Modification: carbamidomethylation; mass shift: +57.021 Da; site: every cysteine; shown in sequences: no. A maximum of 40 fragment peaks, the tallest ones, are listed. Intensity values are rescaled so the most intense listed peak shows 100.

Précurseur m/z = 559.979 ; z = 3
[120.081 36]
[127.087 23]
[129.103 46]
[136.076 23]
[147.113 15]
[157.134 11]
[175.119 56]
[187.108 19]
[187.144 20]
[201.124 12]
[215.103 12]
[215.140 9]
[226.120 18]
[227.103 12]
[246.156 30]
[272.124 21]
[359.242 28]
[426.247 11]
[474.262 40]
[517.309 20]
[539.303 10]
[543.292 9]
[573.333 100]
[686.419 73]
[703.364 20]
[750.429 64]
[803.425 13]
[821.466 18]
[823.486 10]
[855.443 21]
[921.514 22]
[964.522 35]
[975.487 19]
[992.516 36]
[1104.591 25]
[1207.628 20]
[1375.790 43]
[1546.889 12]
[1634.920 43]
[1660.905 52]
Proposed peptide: MK[Carbamyl]ERPIGHLVDALR, probability 0.70 or [Carbamyl]-MKERPIGHLVDALR, probability 0.15 or none of these, probability 0.15
From protein: 3-phosphoshikimate 1-carboxyvinyltransferase (aroA, A0AAW6S159)
Protein's organism: Enterobacter cloacae
Observed mass: 1676.915 Da
Fragment assignments (best match):
[120.081 36] n/a
[127.087 23] n/a
[129.103 46] n/a
[136.076 23] n/a
[147.113 15] n/a
[157.134 11] n/a
[175.119 56] y1
[187.108 19] n/a
[187.144 20] n/a
[201.124 12] n/a
[215.103 12] n/a
[215.140 9] n/a
[226.120 18] n/a
[227.103 12] n/a
[246.156 30] n/a
[272.124 21] n/a
[359.242 28] y3
[426.247 11] n/a
[474.262 40] y4
[517.309 20] n/a
[539.303 10] n/a
[543.292 9] n/a
[573.333 100] y5
[686.419 73] y6
[703.364 20] n/a
[750.429 64] n/a
[803.425 13] n/a
[821.466 18] n/a
[823.486 10] y7
[855.443 21] b7
[921.514 22] n/a
[964.522 35] a8
[975.487 19] b8-NH3
[992.516 36] b8
[1104.591 25] n/a
[1207.628 20] n/a
[1375.790 43] y12
[1546.889 12] y13
[1634.920 43] n/a
[1660.905 52] n/a

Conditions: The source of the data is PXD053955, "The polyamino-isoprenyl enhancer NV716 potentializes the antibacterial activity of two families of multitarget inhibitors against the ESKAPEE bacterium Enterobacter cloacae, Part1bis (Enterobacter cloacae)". Sampled organism(s): Enterobacter cloacae. Conditions of this sample: strain: ATCC 23355; material: cell lysate; extract: streptavidin enrichment of click-labelled proteins. Protease used: trypsin. Mass spectrometer used: Q Exactive Plus. Fragment peaks have been charge-reduced to 1+ wherever their charge could be determined.